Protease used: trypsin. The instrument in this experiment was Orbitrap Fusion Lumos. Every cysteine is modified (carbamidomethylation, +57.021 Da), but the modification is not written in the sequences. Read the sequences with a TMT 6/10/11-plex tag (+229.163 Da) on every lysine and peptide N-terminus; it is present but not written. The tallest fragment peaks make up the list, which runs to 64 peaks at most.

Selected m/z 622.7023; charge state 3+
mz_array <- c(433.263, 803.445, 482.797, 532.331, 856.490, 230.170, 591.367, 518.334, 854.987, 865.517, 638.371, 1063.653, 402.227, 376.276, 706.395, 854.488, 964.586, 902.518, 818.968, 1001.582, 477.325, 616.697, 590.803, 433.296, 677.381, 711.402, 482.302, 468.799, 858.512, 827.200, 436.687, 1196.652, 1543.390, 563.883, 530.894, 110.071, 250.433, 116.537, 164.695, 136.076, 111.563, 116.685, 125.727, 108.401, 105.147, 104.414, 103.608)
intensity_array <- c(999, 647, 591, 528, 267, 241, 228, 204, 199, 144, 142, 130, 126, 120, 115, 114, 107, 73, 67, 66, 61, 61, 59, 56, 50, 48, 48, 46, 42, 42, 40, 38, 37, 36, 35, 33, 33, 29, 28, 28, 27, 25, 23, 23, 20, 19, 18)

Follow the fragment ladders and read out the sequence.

From precursor m/z 622.7023 and charge 3+, the neutral mass comes to 1865.085 Da.

y ions in order from the C-terminus, measured from water plus a proton (19.018):
y1 376.276: +357.258 = K(+229.16)
y2 477.325: +101.049 = T
y3 591.367: +114.042 = N
y4 706.395: +115.028 = D
y5 803.445: +97.050 = P
y6 902.518: +99.073 = V
y7 1001.582: +99.064 = V
The whole peptide (MH+) lies 864.51 above the last y ion, matching a stretch of undetermined residues

b fragments, read from the N-terminus, starting with one proton (1.007):
b ion 865.517: +864.510 = a stretch of undetermined residues
b ion 964.586: +99.069 = V
b ion 1063.653: +99.067 = V

That gives [864.510]VVPDNTK; these steps do not settle the rest.

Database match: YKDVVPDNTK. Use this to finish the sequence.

- [+229.1629]-YK[+229.1629]D: calculated 864.511, observed 864.510
Calculated mass 1865.087 Da; observed 1865.085 Da.

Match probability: 99%
Annotated peaks: 136.076 = imm Y | 230.170 = intact tag | 376.276 = y(1) | 402.227 = y(5)²⁺ | 433.263 = b(3)²⁺ | 477.325 = y(2) | 482.797 = b(4)²⁺ | 532.331 = b(5)²⁺ | 591.367 = y(3) | 616.697 = precursor-H2O³⁺ | 638.371 = b(7)²⁺ | 706.395 = y(4) | 803.445 = y(5) | 865.517 = b(3) | 902.518 = y(6) | 964.586 = b(4) | 1001.582 = y(7) | 1063.653 = b(5)